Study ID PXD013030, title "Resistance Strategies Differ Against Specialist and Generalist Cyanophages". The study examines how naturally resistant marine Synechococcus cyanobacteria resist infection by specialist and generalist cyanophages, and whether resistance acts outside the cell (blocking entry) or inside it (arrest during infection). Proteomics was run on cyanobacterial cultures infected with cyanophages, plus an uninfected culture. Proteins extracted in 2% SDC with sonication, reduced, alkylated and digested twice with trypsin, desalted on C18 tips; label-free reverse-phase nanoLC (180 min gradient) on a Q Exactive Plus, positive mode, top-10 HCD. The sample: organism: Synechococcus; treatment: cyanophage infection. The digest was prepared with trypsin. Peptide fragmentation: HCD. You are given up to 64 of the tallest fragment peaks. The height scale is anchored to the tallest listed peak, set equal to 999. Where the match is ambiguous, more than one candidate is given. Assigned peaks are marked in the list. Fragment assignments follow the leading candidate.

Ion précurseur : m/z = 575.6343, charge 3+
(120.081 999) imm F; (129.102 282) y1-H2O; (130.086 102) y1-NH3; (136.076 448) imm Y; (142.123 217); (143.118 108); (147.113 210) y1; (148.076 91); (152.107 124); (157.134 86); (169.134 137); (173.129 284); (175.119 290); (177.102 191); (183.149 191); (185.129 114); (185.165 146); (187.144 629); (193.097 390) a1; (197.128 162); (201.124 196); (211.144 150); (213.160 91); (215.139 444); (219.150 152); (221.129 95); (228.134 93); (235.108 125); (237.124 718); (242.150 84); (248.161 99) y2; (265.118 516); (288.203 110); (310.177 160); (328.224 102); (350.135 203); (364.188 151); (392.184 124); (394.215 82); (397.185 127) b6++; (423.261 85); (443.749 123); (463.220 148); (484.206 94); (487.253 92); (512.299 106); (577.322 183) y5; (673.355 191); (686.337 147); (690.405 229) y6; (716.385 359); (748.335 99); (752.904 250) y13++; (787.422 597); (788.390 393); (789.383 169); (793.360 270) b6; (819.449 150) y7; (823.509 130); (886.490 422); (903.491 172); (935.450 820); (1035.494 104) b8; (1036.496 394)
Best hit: (+57.02)-YFRPGDIELSEITK
Match probability: 0.70